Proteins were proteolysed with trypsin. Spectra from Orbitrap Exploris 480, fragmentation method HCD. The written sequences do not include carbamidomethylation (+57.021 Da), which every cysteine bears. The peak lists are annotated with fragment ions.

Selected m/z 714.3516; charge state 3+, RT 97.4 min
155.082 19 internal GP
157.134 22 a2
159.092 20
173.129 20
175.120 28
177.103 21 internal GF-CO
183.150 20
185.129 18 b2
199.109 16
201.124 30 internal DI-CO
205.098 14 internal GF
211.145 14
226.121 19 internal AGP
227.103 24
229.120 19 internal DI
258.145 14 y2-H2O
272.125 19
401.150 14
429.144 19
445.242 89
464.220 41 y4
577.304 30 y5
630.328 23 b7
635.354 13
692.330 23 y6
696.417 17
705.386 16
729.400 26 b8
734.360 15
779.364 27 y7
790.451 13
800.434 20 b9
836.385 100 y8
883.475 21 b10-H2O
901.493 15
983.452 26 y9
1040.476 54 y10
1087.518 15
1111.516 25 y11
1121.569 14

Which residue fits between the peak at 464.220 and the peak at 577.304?
They sit 113.084 apart, and that matches leucine or isoleucine (L/I) (residue mass 113.084).

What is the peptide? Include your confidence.
LAGPAGYVATEAGFGSDIGMEK
Confidence in the match: fairly high